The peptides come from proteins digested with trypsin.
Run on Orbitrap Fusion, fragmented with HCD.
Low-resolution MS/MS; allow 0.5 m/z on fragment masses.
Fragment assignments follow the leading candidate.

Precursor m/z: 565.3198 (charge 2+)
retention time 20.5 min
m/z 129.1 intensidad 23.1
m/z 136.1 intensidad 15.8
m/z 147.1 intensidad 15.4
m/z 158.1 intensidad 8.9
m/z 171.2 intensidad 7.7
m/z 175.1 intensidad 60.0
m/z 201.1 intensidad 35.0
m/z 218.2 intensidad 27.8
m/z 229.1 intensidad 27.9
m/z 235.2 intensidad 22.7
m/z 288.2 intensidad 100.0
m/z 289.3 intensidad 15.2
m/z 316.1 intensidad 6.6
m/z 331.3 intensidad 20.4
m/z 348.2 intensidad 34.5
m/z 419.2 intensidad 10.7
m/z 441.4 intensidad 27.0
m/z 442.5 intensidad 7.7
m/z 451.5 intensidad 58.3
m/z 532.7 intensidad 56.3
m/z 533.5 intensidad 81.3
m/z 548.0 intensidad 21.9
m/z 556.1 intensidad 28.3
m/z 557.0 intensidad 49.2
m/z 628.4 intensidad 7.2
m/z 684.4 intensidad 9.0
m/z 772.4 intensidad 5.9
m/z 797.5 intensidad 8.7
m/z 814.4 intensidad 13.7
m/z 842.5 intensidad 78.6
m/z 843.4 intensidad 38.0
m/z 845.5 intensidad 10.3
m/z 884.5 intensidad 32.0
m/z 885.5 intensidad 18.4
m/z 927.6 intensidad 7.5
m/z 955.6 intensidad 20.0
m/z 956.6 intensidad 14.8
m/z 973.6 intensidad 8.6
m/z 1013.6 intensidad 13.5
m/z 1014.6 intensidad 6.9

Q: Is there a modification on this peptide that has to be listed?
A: No, there is none to report.

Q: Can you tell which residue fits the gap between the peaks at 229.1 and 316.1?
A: The gap comes to 87.0. The residue that fits is serine (S), residue mass 87.0.

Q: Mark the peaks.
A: 175.1: y1 | 288.2: y2 | 451.5: y7(2+) | 229.1: b2 | 316.1: b3 | 842.5: b7 | 955.6: b8 | 158.1: y1-NH3 | 684.4: y5-NH3 | 797.5: y6-NH3 | 884.5: y7-NH3 | 1013.6: y8-NH3 | 201.1: a2 | 927.6: a8 | 814.4: y6 or a7 | 843.4: b7 isotope | 885.5: y7-NH3 isotope | 956.6: b8 isotope | 1014.6: y8-NH3 isotope

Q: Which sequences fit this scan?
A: VESLRQELR [fairly confident]

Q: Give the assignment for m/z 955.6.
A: The peak at m/z 955.6 is the ion b8, which here means the first 8 residues (VESLRQEL), charge 1+.

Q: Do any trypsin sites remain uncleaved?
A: 1, on the C-terminal side of R5.

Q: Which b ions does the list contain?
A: b2, b3, b7 and b8.